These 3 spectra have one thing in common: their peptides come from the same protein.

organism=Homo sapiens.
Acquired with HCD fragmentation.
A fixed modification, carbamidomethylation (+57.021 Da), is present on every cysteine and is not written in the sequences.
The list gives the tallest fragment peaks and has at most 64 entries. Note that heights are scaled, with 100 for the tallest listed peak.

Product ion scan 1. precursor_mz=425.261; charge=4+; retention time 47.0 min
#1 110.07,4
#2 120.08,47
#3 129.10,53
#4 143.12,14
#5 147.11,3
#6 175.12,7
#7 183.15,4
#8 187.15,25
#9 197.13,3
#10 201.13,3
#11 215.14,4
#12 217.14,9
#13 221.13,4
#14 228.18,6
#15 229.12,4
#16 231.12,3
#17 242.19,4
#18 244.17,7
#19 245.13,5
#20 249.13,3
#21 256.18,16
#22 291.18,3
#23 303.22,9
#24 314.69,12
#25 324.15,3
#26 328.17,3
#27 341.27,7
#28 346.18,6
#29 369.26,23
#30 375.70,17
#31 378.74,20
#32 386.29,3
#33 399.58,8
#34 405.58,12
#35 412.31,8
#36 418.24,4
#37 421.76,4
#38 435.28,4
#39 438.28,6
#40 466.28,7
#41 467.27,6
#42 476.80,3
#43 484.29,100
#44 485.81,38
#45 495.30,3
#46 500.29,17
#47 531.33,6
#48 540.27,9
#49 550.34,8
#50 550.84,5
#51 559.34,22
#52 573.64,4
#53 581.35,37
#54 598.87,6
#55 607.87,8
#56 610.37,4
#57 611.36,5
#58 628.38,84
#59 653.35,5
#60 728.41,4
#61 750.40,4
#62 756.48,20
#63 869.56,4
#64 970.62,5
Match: RVLDPFTIKPLDRK, probability 99%
Labelled peaks: b4 (484.29); y5 (628.38); y1-H2O (129.10); imm(F) (120.08); y8^2+ (485.81); b5 (581.35); internal TI-CO (187.15); b3 (369.26); y9^2+ (559.34); y6^2+ (378.74); y6 (756.48); b2 (256.18); y10^3+ (405.58); y5^2+ (314.69); y2 (303.22); internal PF-CO (217.14); y10^2+ (607.87); y9-H2O^2+ (550.34); a3 (341.27); b4-H2O (466.28); a2 (228.18); internal PFT (346.18); y10-H2O^2+ (598.87); y4 (531.33); b4-NH3 (467.27); internal PF (245.13); y5-NH3 (611.36); y8 (970.62); internal FT-CO (221.13); y5-H2O (610.37); b6 (728.41); y7^2+ (435.28); internal LD (229.12); internal TI (215.14); internal IK (242.19); y3 (418.24); y7 (869.56); y8-H2O^2+ (476.80); internal FT (249.13); internal PFT-H2O (328.17); internal LD-CO (201.13); internal TI-H2O (197.13); y1 (147.11); b5^2+ (291.18); internal FT-H2O (231.12)

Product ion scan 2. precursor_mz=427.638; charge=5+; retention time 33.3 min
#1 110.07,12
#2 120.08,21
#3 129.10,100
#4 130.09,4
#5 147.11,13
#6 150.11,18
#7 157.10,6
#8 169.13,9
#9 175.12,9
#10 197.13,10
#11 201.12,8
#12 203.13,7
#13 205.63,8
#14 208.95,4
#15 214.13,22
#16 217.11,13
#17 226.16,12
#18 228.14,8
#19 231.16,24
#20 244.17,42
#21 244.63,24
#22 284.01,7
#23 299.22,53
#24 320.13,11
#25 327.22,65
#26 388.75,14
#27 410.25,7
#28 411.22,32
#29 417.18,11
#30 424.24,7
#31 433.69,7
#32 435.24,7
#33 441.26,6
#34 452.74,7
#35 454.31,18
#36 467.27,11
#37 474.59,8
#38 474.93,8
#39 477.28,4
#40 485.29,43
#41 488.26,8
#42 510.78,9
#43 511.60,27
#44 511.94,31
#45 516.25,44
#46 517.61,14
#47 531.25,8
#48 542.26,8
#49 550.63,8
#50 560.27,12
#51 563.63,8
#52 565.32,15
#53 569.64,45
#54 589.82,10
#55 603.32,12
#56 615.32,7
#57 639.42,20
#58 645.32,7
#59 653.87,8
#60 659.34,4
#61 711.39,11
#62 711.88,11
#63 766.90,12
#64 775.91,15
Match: RGITGVEDKESWHGKPLPK, probability 99%
Labelled peaks: y1-H2O (129.10); b3 (327.22); a3 (299.22); y15^3+ (569.64); b5 (485.29); y2 (244.17); b2 (214.13); y6 (639.42); y4 (454.31); y13^2+ (775.91); y13^3+ (517.61); y7^2+ (388.75); y1 (147.11); imm(H) (110.07); y13-H2O^2+ (766.90); y16^3+ (603.32); y2-H2O (226.16); b5-H2O (467.27); y12^2+ iso1 (711.88); y12^2+ (711.39); y10^2+ (589.82); y12^3+ iso1 (474.93); y11^2+ (653.87); y14^3+ (550.63); y12^3+ (474.59); b4-H2O^2+ (205.63); b4-H2O (410.25); internal GV (157.10); y1-NH3 (130.09)

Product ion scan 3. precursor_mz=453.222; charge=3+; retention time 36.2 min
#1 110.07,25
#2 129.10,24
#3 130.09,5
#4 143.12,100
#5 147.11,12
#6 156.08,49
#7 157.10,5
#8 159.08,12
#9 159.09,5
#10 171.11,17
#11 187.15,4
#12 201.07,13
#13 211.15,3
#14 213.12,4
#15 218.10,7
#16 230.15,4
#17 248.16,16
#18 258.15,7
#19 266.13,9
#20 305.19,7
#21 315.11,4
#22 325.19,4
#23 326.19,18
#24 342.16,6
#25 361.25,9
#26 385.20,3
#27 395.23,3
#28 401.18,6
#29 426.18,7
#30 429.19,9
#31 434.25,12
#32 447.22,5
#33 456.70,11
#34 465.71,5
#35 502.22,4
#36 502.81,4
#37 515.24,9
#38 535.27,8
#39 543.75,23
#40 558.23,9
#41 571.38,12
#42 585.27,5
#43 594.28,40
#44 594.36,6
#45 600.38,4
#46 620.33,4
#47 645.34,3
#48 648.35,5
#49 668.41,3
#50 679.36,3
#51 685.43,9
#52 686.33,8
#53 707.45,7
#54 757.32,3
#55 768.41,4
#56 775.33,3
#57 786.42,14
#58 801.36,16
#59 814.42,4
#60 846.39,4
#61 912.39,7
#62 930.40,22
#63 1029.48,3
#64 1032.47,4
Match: GITGVEDKESWH, probability 99%
Labelled peaks: a2 (143.12); y1 (156.08); y10^2+ (594.28); imm(H) (110.07); internal GV-CO (129.10); y9^2+ (543.75); y7 (930.40); b2 (171.11); y6 (801.36); internal TG (159.08); y7-H2O^2+ (456.70); y8^2+ (515.24); y4 (558.23); y3 (429.19); y5 (686.33); y7-H2O (912.39); internal KE (258.15); y6^2+ (401.18); y2 (342.16); y7^2+ (465.71); internal GV (157.10); y10-H2O^2+ (585.27); imm(W) (159.09); parent-H2O^3+ (447.22); internal EDKE (502.22); internal KE-CO (230.15); y8 (1029.48)

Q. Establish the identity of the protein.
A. Transketolase (TKT, P29401).

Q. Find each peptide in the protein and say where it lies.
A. RGITGVEDKESWHGKPLPK (246-264), GITGVEDKESWH (247-258), RVLDPFTIKPLDRK (530-543).

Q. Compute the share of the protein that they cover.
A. 5% (33 of 623 residues).